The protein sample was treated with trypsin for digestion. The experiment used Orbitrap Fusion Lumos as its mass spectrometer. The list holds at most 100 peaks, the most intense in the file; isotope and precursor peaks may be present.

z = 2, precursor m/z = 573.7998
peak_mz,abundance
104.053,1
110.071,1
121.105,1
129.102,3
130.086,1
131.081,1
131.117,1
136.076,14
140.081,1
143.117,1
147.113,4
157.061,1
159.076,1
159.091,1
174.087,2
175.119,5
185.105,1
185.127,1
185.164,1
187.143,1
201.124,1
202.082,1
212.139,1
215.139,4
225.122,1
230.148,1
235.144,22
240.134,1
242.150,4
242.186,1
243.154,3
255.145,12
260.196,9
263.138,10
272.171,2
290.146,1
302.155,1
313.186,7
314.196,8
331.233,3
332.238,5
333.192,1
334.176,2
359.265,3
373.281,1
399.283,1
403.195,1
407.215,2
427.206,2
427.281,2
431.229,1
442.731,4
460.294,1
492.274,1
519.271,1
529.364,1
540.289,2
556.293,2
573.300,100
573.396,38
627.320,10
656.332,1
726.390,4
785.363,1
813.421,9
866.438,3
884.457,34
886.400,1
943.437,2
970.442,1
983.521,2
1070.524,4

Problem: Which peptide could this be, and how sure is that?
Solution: YVASVSLHDR
Match confidence: confident, 99%
Also possible: -

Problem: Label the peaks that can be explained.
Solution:
- y8, 884.46
- a2, 235.14
- imm(Y), 136.08
- b2, 263.14
- y5, 627.32
- y7, 813.42
- y1, 175.12
- y6, 726.39
- y8(2+), 442.73
- y9, 983.52
- y7(2+), 407.22
- y3, 427.21
- b3, 334.18
- y4, 540.29
- y2, 290.15
- b4-H2O, 403.20
- int(AS), 159.08
- int(SL), 201.12
- imm(H), 110.07
- int(AS-CO), 131.08

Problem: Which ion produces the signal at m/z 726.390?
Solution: At m/z 726.390: y6, corresponding to the last 6 residues (VSLHDR), charge 1+.

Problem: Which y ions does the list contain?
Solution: y1, y2, y3, y4, y5, y6, y7, y8 and y9.

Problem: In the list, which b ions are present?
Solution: b2 and b3.